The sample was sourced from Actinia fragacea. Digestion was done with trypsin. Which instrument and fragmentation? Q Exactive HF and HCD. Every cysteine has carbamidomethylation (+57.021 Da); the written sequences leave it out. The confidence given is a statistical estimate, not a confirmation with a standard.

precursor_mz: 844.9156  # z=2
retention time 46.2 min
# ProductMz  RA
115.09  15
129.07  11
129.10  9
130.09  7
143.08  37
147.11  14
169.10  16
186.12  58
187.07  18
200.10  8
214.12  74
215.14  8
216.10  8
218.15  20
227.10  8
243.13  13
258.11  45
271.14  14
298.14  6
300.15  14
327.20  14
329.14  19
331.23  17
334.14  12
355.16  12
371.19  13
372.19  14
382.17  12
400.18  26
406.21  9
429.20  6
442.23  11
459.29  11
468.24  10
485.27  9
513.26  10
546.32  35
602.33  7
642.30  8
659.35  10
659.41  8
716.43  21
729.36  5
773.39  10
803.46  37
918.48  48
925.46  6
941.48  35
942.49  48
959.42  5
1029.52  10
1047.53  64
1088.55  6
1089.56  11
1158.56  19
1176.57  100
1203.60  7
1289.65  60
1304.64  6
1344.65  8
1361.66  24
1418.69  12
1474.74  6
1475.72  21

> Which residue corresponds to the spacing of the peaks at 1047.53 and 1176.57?
The spacing of 129.04 matches glutamate (E), whose residue mass is 129.04.

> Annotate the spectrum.
a2	115.09
int AG	129.07
y1-H2O	129.10
y1-NH3	130.09
b2	143.08
y1	147.11
a3	186.12
int GE	187.07
int AAG	200.10
b3	214.12
int EL-CO	215.14
int SQ	216.10
y2	218.15
int EL	243.13
int AGE	258.11
b4	271.14
int GEL	300.15
int AAGE	329.14
y3	331.23
int AGEL	371.19
a5	372.19
b5-H2O	382.17
b5	400.18
int GELE	429.20
y4	459.29
a6	485.27
b6	513.26
y5	546.32
b7	642.30
y6	659.41
y7	716.43
y14-H2O^2	729.36
y8	803.46
y9	918.48
y10-H2O	1029.52
y10	1047.53
y11-H2O	1158.56
y11	1176.57
y12	1289.65
y13	1418.69
y14	1475.72

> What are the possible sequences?
AAAGELEEDSGLSQLAK
Confidence: 0.99

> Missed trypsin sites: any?
No site was missed.

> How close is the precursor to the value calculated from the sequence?
By calculation the m/z is 844.9205, which means an error of -5.8 ppm.

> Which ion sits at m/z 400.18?
Ion: b5. m/z: 400.18. Corresponds to the first 5 residues (AAAGE), charge 1+.

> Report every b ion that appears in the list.
b2, b3, b4, b5, b6 and b7.